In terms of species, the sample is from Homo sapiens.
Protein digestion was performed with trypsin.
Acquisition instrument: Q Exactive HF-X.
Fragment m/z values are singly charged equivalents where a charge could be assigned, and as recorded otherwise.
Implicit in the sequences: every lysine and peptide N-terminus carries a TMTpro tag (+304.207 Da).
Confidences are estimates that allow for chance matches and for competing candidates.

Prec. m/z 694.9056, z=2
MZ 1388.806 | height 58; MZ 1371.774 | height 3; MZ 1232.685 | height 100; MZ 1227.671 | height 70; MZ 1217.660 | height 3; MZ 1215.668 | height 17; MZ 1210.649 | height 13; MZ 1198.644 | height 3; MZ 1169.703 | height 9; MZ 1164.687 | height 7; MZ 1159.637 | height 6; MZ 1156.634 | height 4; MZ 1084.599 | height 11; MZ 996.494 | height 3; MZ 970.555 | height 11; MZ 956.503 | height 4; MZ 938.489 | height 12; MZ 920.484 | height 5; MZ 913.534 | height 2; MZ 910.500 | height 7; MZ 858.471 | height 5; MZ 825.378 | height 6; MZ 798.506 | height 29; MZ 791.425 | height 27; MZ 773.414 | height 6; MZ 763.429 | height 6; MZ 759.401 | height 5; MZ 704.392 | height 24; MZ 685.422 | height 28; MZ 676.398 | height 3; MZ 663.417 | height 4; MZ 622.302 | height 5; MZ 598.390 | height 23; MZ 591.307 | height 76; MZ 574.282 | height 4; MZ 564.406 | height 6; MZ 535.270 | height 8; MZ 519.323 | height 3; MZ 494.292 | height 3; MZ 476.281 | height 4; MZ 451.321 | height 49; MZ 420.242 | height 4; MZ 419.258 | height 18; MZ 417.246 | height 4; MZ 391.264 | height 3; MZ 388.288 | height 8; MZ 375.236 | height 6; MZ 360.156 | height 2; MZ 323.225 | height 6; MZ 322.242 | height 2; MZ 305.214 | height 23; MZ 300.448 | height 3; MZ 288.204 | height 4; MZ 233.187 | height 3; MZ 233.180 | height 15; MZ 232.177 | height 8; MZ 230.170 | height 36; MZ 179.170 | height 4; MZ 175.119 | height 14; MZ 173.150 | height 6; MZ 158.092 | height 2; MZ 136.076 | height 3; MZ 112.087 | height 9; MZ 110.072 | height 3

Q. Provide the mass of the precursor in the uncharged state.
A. Applying (m/z − 1.00728) × 2 yields 1387.797 Da.

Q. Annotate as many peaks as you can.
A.
* 451.321 = y1 +K
* 598.390 = y2 +F
* 685.422 = y3 +S
* 798.506 = y4 +L
* 913.534 = y5 +D
* 970.555 = y6 +G
* 419.258 = b1 +N
* 476.281 = b2 +G
* 591.307 = b3 +D
* 704.392 = b4 +L
* 791.425 = b5 +S
* 938.489 = b6 +F
* 574.282 = b3-NH3
* 773.414 = b5-H2O
* 920.484 = b6-H2O
* 391.264 = a1
* 676.398 = a4
* 763.429 = a5
* 910.500 = a6
* 1388.806 = precursor
* 305.214 = tag ion

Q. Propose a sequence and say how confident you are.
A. NGDLSFK
Chance of being right: 99%
Also possible: none found